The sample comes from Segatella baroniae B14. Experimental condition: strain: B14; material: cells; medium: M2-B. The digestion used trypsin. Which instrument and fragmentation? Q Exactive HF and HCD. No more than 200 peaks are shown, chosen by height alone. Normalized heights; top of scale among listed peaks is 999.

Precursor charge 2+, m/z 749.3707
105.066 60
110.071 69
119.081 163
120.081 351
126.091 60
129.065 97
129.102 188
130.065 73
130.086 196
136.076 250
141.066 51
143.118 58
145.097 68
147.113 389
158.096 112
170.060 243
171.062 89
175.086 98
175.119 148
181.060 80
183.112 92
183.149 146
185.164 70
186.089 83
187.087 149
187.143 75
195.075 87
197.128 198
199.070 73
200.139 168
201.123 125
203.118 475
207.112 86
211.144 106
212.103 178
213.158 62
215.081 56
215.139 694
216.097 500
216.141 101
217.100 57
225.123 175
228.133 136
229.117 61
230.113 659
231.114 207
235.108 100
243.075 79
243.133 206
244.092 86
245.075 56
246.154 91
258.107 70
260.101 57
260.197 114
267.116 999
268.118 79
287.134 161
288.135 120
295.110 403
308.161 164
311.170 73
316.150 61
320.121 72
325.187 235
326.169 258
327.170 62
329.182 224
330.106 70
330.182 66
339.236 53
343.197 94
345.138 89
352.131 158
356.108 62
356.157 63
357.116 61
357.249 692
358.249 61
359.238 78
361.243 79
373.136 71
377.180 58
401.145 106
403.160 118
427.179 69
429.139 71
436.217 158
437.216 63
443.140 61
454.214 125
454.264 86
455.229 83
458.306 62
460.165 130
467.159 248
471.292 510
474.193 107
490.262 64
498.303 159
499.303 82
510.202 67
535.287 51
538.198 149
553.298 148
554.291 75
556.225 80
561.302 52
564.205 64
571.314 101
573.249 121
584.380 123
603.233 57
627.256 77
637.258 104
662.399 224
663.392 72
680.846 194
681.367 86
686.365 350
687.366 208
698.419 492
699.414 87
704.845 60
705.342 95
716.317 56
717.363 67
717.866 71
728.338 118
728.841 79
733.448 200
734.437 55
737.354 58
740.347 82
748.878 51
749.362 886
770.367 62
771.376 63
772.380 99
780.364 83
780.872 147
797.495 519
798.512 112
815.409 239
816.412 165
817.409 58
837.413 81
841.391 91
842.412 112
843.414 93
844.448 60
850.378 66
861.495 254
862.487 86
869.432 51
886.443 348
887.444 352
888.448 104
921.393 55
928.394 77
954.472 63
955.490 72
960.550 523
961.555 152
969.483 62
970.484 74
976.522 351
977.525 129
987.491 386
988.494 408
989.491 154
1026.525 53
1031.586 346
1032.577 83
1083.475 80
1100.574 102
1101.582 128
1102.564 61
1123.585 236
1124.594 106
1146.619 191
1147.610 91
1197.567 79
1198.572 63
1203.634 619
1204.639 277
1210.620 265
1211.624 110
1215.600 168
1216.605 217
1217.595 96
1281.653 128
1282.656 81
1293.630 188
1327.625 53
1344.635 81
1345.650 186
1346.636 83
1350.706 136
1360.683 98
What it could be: {"M[+15.9949]FGDAYVNINPIK": "secure"}
Molecular formula: C68H104N16O20S; Error: -4.3 ppm; Matched intensity: 31%; Bond coverage: 12 of 12; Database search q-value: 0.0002; Organism: Segatella baroniae; Order not shown by the fragments: none
Ions assigned: 120.081 F immonium, 129.102 y1-H2O, 130.086 y1-NH3, 136.076 Y immonium, 147.113 y1, 231.114 b2-CH4SO, 244.092 int. GDA, 260.197 y2, 267.116 a2, 268.118 a2 13C, 288.135 b3-CH4SO, 295.110 b2, 320.121 int. FGD, 325.187 int. INP, 339.236 y3-H2O, 352.131 b3, 357.249 y3, 358.249 y3 13C, 377.180 int. YVN, 403.160 b4-CH4SO, 454.264 y4-NH3, 467.159 b4, 471.292 y4, 490.262 int. YVNI, 510.202 a5, 538.198 b5, 584.380 y5, 637.258 b6-CH4SO, 698.419 y6, 797.495 y7, 850.378 b8-CH4SO, 960.550 y8, 961.555 y8 13C, 1031.586 y9, 1146.619 y10, 1203.634 y11, 1204.639 y11 13C, 1350.706 y12